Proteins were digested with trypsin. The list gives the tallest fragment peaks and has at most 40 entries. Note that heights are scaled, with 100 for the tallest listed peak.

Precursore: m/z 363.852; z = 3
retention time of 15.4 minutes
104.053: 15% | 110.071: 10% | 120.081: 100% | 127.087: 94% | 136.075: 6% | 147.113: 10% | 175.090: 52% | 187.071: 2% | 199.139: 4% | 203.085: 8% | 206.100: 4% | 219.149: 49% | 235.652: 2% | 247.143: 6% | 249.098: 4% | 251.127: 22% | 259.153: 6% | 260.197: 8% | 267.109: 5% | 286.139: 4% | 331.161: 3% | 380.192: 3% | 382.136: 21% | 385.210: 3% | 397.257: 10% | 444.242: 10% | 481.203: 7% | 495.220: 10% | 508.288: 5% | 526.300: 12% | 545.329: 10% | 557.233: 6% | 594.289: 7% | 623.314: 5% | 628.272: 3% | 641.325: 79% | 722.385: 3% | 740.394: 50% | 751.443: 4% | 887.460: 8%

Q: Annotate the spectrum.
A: 104.053 imm(M), 110.071 imm(H), 120.081 imm(F), 147.113 y1, 175.090 a2, 203.085 b2, 219.149 internal FV-CO, 247.143 internal FV, 249.098 internal EH-H2O, 260.197 y2, 267.109 internal EH, 380.192 internal EHL, 382.136 internal DEH, 397.257 y3, 481.203 internal VDEH, 495.220 internal DEHL, 508.288 y4-H2O, 526.300 y4, 623.314 y5-H2O, 641.325 y5, 722.385 y6-H2O, 740.394 y6, 887.460 y7

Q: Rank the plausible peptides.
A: AMFVDEHLK, 99%